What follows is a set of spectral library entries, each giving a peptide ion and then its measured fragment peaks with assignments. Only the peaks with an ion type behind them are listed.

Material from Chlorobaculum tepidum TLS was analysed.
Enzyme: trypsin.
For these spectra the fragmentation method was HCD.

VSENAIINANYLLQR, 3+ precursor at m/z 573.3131
[186.087]=22 "NA internal",
[187.108]=9 "b2",
[199.071]=7 "SE-H2O internal",
[200.139]=7 "IN-CO internal",
[217.081]=8 "SE internal",
[228.134]=25 "IN internal",
[242.150]=6 "LQ internal",
[286.151]=13 "y2-NH3",
[297.120]=7 "ENA-H2O internal",
[299.172]=16 "NAI internal",
[303.177]=28 "y2",
[315.129]=7 "ENA internal",
[331.125]=18 "SEN internal",
[399.236]=6 "y3-NH3",
[402.162]=37 "SENA internal",
[416.261]=100 "y3",
[483.220]=10 "b5-H2O",
[484.201]=7 "b5-NH3",
[501.231]=32 "b5",
[529.346]=83 "y4",
[596.303]=9 "b6-H2O",
[597.289]=12 "b6-NH3",
[614.314]=24 "b6",
[692.409]=75 "y5",
[710.378]=7 "b7-NH3",
[789.423]=14 "y6-NH3",
[806.452]=60 "y6",
[860.462]=12 "y7-NH3",
[877.489]=37 "y7",
[974.505]=29 "y8-NH3",
[991.532]=63 "y8",
[1087.592]=15 "y9-NH3",
[1104.617]=27 "y9"
Match probability: 0.99

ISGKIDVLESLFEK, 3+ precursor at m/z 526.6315
[183.113]=30 "b2-H2O",
[201.123]=27 "b2",
[240.134]=16 "b3-H2O",
[258.145]=35 "b3",
[273.156]=25 "SGK internal",
[276.155]=28 "y2",
[330.165]=11 "LES internal",
[368.229]=12 "b4-H2O",
[386.240]=31 "b4",
[423.224]=47 "y3",
[536.307]=16 "y4",
[614.352]=27 "b6",
[623.339]=50 "y5",
[713.418]=72 "b7",
[732.895]=30 "y13²⁺",
[734.372]=17 "y6-H2O",
[752.381]=80 "y6",
[865.460]=100 "y7",
[964.533]=23 "y8",
[1079.560]=53 "y9",
[1192.647]=43 "y10"
Match probability: 0.99

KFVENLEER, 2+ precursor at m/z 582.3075
[200.139]=12 "NL-CO internal",
[201.123]=12 "VE-CO internal",
[215.139]=18 "LE-CO internal",
[228.134]=13 "NL internal",
[229.117]=6 "VE internal",
[243.133]=11 "LE internal",
[258.160]=7 "b2-H2O",
[259.143]=11 "b2-NH3",
[276.171]=12 "b2",
[304.161]=24 "y2",
[357.230]=8 "b3-H2O",
[433.203]=7 "y3",
[573.798]=23 "precursor-NH3²⁺",
[660.332]=24 "y5",
[771.363]=7 "y6-H2O",
[789.375]=40 "y6",
[888.442]=100 "y7",
[1035.509]=78 "y8"
Match probability: 0.99

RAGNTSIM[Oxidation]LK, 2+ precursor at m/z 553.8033
[260.197]=8 "y2",
[294.148]=5 "b6²⁺",
[343.234]=7 "y3-CH4SO",
[350.690]=3 "b7²⁺",
[399.208]=3 "b4",
[407.233]=3 "y3",
[424.207]=3 "b8²⁺",
[456.320]=3 "y4-CH4SO",
[500.256]=4 "b5",
[521.804]=100 "precursor-CH4SO²⁺",
[569.282]=5 "b6-H2O",
[587.291]=10 "b6",
[672.378]=16 "a7",
[700.373]=24 "b7",
[783.410]=13 "b8-CH4SO",
[847.408]=15 "b8",
[896.495]=9 "b9-CH4SO",
[932.495]=6 "y9-H2O"
Match probability: 0.99